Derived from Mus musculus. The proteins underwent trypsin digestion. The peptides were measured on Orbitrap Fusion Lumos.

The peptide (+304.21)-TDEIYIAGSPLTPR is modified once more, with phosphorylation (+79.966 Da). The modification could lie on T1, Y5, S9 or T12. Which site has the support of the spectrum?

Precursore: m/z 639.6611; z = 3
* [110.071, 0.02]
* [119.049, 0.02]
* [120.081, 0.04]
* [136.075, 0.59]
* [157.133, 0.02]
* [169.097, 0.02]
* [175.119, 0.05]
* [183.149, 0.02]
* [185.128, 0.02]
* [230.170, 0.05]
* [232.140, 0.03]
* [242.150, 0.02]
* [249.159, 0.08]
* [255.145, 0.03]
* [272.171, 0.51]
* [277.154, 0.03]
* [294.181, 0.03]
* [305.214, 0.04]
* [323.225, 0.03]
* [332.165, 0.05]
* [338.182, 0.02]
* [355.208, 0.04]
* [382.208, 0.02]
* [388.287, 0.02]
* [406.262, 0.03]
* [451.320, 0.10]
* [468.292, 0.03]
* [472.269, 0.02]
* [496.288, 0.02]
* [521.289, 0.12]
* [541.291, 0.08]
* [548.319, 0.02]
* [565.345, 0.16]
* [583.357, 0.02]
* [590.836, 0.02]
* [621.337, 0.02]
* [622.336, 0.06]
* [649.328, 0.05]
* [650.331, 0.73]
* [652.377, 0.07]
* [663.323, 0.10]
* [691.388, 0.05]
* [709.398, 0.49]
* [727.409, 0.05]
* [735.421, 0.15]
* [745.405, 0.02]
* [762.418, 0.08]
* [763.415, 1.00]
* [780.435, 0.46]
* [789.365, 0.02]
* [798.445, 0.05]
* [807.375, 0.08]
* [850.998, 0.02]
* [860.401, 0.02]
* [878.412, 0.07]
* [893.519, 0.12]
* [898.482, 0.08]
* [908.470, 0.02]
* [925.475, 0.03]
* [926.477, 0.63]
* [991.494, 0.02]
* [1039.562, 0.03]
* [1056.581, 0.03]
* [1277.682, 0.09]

For y5++ at 332.165 and y5 at 663.323, T12 gives a match and placement on S9 gives none. The ion evidence from y5 at 663.323, y7 at 807.375 and b5 at 926.477 matches a modified T12 and not a modification on Y5. Supporting ion data: b3 at 650.331, b4 at 763.415 and b5 at 926.477. Fit: T12, not T1. The site of modification is T12; the peptide is (+304.21)-TDEIYIAGSPLT(+79.97)PR.

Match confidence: 0.99
Peak annotations:
175.12 → y1 +R
272.17 → y2 +P
663.32 → y5 +PLT(+79.97)
332.17 → y5++
807.38 → y7 +GS
878.41 → y8 +A
991.49 → y9 +I
406.26 → b1 +(+304.21)-T
521.29 → b2 +D
650.33 → b3 +E
763.42 → b4 +I
926.48 → b5 +Y
1039.56 → b6 +I
255.15 → y2-NH3
355.21 → y3-H3PO4
468.29 → y4-H3PO4
565.35 → y5-H3PO4
652.38 → y6-H3PO4
709.40 → y7-H3PO4
789.37 → y7-H2O
780.44 → y8-H3PO4
860.40 → y8-H2O
893.52 → y9-H3PO4
1056.58 → y10-H3PO4
745.41 → b4-H2O
908.47 → b5-H2O
622.34 → a3
735.42 → a4
898.48 → a5
157.13 → internal-IA-CO
185.13 → internal-IA
242.15 → internal-IAG
249.16 → internal-IY-CO
277.15 → internal-IY
136.08 → Imm-Y
305.21 → tag ion